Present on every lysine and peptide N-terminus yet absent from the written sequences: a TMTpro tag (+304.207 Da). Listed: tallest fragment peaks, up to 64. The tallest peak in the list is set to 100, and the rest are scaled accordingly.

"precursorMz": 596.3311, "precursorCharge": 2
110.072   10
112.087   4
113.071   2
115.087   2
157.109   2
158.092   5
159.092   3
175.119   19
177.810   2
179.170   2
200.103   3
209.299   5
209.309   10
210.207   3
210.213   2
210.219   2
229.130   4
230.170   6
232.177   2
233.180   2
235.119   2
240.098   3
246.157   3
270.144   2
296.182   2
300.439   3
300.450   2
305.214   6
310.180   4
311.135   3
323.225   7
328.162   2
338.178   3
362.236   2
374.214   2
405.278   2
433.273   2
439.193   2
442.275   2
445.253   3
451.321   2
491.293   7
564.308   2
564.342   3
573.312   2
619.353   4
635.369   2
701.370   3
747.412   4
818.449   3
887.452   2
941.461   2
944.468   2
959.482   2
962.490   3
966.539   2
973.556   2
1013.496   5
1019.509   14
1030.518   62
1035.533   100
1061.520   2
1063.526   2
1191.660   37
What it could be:
1. WQQAQAR (0.90)
Precursor error: -0.4 ppm
Matched intensity: 27%
Bonds covered: 6 of 6
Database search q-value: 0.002
Order taken from the database: none
Matched peaks: 1191.660 (p), 175.119 (y1), 491.293 (b1), 305.214 (whole tag), 158.092 (y1-NH3), 619.353 (b2), 747.412 (b3), 112.087 (immonium R-NH3), 229.130 (y2-NH3), 246.157 (y2), 701.370 (y6), 818.449 (b4), 445.253 (y4), 159.092 (immonium W), 573.312 (y5), 157.109 (y1-H2O), 374.214 (y3)

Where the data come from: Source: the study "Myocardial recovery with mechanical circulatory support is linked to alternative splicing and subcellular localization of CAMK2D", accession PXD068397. The sample material stems from Homo sapiens. For digestion, trypsin was used. The instrument used was Q Exactive HF-X. These are deconvoluted peaks, so an ion of higher charge, the precursor included, can appear at its 1+ m/z.